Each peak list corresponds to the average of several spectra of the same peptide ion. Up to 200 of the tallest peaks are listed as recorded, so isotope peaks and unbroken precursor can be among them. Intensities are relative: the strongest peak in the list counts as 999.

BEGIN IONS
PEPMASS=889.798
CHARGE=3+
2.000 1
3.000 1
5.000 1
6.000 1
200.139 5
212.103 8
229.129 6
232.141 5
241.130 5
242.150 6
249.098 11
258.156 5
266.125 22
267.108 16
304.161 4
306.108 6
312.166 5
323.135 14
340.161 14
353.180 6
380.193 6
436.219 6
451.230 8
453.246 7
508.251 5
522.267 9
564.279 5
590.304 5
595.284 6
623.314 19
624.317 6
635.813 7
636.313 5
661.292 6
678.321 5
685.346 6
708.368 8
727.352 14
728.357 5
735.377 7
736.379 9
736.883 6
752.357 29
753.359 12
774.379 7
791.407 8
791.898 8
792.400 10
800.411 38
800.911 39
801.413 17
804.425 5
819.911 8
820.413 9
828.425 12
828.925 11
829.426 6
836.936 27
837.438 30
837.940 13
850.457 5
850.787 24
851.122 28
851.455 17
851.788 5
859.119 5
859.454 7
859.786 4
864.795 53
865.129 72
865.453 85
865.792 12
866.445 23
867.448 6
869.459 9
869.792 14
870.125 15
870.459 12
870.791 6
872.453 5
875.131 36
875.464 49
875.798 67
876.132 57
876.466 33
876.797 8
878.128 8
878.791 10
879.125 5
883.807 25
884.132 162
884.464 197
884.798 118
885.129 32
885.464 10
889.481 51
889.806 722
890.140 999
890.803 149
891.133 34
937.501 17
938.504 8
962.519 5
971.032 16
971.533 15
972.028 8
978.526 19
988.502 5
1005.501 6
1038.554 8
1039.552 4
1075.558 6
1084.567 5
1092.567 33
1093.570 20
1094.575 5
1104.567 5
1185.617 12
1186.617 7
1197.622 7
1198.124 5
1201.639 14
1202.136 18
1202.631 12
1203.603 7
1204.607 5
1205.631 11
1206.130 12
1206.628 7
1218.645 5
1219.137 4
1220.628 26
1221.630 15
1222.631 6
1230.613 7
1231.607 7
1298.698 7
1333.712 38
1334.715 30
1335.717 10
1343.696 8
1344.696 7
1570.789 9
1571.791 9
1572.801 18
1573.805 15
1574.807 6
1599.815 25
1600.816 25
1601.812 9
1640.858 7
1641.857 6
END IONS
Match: HQPEIATHLGADVIFTPHLGNFPR
P(correct): 90%
Theoretical neutral mass: 2666.3718 Da
Explained intensity: 55%
Bonds covered: 9 of 23
Protein match: N-acetyl-gamma-glutamyl-phosphate reductase (argC, P11446)
Species: Escherichia coli
Order not fixed by the main ion series: H1-Q2, P3-L9, A11-D12, P17-L19, G20-R24
Identified fragments: 242.15 (internal LGA), 249.10 (b2-NH3), 266.13 (b2), 380.19 (b7-H2O 2+), 590.30 (y5), 635.81 (b12 2+), 636.31 (b12 2+ isotope), 685.35 (b13 2+), 884.13 (parent-NH3 3+), 884.46 (parent-NH3 3+ isotope), 884.80 (parent-NH3 3+ 2nd isotope), 885.13 (parent-NH3 3+ 3rd isotope), 889.81 (parent 3+), 890.14 (parent 3+ isotope), 937.50 (y8), 938.50 (y8 isotope), 1038.55 (y9), 1039.55 (y9 isotope), 1084.57 (b10), 1185.62 (y10), 1186.62 (y10 isotope), 1201.64 (y22 2+), 1202.14 (y22 2+ isotope), 1202.63 (y22 2+ 2nd isotope), 1298.70 (y11), 1640.86 (y15), 1641.86 (y15 isotope)

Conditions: Taxonomy: Escherichia coli. Peptides were fragmented with HCD.